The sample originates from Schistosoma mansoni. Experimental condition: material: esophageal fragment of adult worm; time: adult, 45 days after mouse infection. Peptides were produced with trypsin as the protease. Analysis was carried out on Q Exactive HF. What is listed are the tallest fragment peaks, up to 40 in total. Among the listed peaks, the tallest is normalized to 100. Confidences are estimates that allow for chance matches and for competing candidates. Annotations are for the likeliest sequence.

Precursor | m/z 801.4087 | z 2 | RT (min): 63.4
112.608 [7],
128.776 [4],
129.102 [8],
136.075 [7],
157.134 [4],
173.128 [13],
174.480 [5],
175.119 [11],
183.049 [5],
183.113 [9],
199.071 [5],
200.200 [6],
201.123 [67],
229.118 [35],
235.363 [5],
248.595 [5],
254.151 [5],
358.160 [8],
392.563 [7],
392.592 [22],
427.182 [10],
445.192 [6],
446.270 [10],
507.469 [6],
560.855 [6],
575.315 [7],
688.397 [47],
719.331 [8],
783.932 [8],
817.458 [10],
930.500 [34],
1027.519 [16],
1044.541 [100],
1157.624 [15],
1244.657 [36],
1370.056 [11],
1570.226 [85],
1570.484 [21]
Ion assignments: 175.12 y1 +R, 446.27 y4 +ASI, 575.32 y5 +E, 688.40 y6 +L, 930.50 y8 +NQ, 1044.54 y9 +N, 1157.62 y10 +I, 1244.66 y11 +S, 229.12 b2 +DL, 358.16 b3 +E, 445.19 b4 +S, 427.18 b4-H2O, 201.12 a2
Best match: DLESINNQLEASIR 0.99
PTMs: none | Formula: C66H112N20O26 | Calculated monoisotopic mass: 1600.8057 Da | Precursor error: -1.8 ppm | Share of listed intensity explained: 57% | Bonds covered: 9 of 13 | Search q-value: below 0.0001 | Species: Schistosoma mansoni